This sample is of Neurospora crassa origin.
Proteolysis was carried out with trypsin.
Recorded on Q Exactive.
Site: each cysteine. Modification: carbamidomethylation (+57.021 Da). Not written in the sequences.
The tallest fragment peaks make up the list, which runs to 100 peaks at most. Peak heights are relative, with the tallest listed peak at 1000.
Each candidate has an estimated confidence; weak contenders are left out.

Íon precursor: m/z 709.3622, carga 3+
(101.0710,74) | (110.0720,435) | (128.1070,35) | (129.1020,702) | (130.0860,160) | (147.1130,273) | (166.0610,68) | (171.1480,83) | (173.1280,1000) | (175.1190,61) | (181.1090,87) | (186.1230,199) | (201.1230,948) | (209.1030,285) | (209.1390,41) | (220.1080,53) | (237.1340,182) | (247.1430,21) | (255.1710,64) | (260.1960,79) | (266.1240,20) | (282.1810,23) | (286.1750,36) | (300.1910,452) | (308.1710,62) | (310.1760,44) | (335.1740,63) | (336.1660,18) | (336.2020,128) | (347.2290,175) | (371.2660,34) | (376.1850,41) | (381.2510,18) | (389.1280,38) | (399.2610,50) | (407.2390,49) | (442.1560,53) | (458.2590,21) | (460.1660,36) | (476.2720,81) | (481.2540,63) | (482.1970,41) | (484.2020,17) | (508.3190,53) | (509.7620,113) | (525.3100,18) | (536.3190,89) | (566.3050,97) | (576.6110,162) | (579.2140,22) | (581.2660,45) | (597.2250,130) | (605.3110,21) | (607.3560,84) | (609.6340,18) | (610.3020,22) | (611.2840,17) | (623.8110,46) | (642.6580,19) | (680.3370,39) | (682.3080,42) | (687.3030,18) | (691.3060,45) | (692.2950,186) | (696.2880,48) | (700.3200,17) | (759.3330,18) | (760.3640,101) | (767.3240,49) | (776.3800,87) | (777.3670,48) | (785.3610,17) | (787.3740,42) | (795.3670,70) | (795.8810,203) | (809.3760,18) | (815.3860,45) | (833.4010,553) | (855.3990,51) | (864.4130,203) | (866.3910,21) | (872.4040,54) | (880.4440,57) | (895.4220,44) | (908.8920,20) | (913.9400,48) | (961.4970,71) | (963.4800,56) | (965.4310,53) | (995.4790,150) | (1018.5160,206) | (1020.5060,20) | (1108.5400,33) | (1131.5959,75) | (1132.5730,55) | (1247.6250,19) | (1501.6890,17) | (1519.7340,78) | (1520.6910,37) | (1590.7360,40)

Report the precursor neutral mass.
By the relation M = (m/z − 1.00728) × 3, M is 2125.065 Da.

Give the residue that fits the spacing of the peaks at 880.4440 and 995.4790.
Gap of 115.0350 observed, consistent with residue mass 115.0269 for aspartate (D).

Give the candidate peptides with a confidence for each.
TVVVHAGTDDLGKGGNEESLK (confidence 99%)

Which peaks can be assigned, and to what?
a2 173.1280
b2 201.1230
y1-H2O 129.1020
y8 833.4010
b3 300.1910
immonium H 110.0720
internal-HA 209.1030
y1 147.1130
y10 1018.5160
y16(2+) 795.8810
y17(2+) 864.4130
internal-GK 186.1230
internal-VH 237.1340
y3 347.2290
y1-NH3 130.0860
b10 995.4790
internal-VVH 336.2020
y10(2+) 509.7620
y15(2+) 760.3640
y11(2+) 566.3050
b5 536.3190
y7 776.3800
internal-HA-CO 181.1090
b6 607.3560
y4 476.2720
y2 260.1960
y15 1519.7340
y11 1131.5959
y9 961.4970
y9(2+) 481.2540
internal-VHA 308.1710
b9 880.4440
y19(2+) 963.4800
y17-H2O(2+) 855.3990
b4 399.2610
internal-VVHA 407.2390
y18(2+) 913.9400
y12(2+) 623.8110
y8-H2O 815.3860
y16-NH3(2+) 787.3740
internal-VH-CO 209.1390
internal-GTDD 389.1280
internal-NEES 460.1660
a4 371.2660
b3-H2O 282.1810
y5 605.3110
y4-H2O 458.2590
internal-HAG 266.1240
y19(3+) 642.6580
b4-H2O 381.2510
y18(3+) 609.6340